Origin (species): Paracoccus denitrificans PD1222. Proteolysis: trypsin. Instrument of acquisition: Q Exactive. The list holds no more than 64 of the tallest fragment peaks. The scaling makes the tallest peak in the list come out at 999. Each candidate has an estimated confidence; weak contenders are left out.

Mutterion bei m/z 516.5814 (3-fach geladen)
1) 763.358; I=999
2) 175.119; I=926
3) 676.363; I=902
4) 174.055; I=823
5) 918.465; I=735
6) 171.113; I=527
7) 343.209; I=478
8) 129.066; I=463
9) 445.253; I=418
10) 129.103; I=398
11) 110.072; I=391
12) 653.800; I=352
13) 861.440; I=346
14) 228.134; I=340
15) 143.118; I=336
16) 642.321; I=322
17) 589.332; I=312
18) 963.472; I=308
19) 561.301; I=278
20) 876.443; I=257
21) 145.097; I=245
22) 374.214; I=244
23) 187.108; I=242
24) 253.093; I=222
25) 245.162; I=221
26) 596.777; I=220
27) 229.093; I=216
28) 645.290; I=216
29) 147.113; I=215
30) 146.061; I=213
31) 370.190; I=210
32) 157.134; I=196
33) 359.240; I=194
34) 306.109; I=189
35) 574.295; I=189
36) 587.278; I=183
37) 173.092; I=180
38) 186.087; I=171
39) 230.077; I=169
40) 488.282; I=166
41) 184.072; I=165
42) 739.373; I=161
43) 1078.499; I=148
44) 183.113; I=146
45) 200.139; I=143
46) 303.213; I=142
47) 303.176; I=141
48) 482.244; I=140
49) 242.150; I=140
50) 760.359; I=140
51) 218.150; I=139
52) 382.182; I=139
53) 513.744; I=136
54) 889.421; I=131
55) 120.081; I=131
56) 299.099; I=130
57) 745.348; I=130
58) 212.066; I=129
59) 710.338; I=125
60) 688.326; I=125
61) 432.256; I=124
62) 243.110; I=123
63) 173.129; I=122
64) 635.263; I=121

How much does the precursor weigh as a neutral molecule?
Computed: 1546.722 Da. Method: (m/z − 1.00728) × 3.

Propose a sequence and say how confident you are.
GALNNDSISDEERK - 99%

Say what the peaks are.
* 147.113 = y1
* 303.213 = y2
* 432.256 = y3
* 561.301 = y4
* 763.358 = y6
* 382.182 = y6^2
* 876.443 = y7
* 963.472 = y8
* 482.244 = y8^2
* 1078.499 = y9
* 596.777 = y10^2
* 653.800 = y11^2
* 710.338 = y12^2
* 129.066 = b2
* 242.150 = b3
* 129.103 = y1-18
* 745.348 = y6-18
* 645.290 = y11-17^2